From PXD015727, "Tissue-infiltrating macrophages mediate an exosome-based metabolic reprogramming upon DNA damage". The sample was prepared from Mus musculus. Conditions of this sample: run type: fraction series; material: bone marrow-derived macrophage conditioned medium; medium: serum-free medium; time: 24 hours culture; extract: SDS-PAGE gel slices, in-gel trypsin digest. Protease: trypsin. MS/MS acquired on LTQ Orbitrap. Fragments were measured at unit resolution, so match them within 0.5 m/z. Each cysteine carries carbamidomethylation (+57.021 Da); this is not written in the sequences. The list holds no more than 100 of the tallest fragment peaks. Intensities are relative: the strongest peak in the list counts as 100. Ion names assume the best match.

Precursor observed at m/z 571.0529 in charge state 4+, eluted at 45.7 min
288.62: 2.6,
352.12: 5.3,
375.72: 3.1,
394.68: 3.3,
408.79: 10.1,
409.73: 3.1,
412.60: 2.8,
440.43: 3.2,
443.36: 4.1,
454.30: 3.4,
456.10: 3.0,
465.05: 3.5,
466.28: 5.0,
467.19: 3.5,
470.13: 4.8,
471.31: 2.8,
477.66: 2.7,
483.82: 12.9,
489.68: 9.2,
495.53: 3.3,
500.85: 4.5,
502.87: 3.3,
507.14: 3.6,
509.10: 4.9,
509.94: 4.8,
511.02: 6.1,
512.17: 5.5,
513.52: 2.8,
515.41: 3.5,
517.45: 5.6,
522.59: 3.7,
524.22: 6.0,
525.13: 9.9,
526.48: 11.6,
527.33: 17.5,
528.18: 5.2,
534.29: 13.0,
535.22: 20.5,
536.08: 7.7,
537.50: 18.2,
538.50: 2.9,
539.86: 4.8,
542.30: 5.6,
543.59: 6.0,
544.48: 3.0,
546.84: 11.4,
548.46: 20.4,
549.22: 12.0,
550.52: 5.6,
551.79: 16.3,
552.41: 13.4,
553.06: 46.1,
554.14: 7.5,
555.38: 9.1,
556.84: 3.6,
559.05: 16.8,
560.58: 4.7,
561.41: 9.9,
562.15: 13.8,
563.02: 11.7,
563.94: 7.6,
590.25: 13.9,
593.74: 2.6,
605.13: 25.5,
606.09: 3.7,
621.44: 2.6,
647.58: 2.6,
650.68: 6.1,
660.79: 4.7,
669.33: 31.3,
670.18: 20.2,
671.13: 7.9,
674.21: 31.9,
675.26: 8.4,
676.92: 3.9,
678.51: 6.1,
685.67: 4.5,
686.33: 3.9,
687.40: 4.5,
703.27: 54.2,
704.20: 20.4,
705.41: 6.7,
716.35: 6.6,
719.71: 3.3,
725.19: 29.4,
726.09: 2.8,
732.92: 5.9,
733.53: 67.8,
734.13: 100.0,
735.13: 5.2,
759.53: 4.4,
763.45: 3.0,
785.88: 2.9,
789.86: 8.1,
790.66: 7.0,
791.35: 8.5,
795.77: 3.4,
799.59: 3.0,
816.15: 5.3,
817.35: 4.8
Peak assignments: 548.46 y9++, 605.13 y10++, 669.33 y11++, 733.53 y12++, 789.86 y13++, 674.21 y17+++, 590.25 b5, 703.27 b6, 537.50 b9++, 704.20 b6 isotope
Ranking:
1. NM[Oxidation]AEQIIQEIYSQVQSKKK (99%)
Modifications: oxidation on M2; Molecular formula: C98H165N27O33S; Monoisotopic mass: 2280.1784 Da; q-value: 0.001; Protein: Transketolase (Tkt, P40142); Residues: 265-283; Observed mass: 2280.182 Da; Residues the ladder does not order: N1-M2, A3-Q5, Y11-K19